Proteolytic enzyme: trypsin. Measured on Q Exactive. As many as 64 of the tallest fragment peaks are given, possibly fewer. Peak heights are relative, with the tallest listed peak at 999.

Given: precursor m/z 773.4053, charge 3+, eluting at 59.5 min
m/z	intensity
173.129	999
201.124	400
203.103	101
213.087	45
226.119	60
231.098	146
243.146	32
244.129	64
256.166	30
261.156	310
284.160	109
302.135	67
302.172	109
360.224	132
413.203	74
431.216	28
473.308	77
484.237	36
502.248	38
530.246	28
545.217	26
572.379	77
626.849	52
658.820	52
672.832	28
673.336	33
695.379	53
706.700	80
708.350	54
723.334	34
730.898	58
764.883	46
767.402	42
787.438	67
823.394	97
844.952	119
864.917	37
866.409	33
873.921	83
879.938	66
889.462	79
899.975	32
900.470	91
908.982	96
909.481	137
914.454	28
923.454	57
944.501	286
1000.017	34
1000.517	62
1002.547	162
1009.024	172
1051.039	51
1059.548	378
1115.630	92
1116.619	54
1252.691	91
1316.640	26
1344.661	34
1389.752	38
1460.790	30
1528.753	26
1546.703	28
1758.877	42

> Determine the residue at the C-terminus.
It is lysine (K).

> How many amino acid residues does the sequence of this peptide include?
Residues: 21.

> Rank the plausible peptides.
SLTEAQDIAHHILDSDVLVNK
How sure: 0.99
Other candidates: none in contention

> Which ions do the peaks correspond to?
{"173.129": "a2", "201.124": "b2", "1059.548": "y19^2", "261.156": "y2", "944.501": "y17^2", "1009.024": "y18^2", "1002.547": "y9", "231.098": "TE internal", "909.481": "y16^2 isotope", "360.224": "y3", "844.952": "y15^2", "302.172": "b3", "284.160": "b3-H2O", "203.103": "TE-CO internal", "908.982": "y16^2", "1115.630": "y10", "900.470": "y16-NH3^2", "1252.691": "y11", "873.921": "b16^2", "706.700": "y19^3", "889.462": "y8", "473.308": "y4", "572.379": "y5", "413.203": "b4-H2O", "302.135": "TEA internal", "787.438": "y14^2", "244.129": "y2-NH3", "1000.517": "y18-NH3^2", "730.898": "y13^2", "923.454": "b17^2", "1116.619": "y10 isotope", "695.379": "y12^2", "626.849": "y11^2", "1051.039": "y19-NH3^2", "213.087": "TE-H2O internal", "767.402": "p-H2O^3", "502.248": "b5", "1389.752": "y12", "864.917": "b16-H2O^2", "484.237": "b5-H2O", "1000.017": "y18-H2O^2", "243.146": "y2-H2O", "899.975": "y16-H2O^2", "1460.790": "y13", "914.454": "b17-H2O^2", "431.216": "b4"}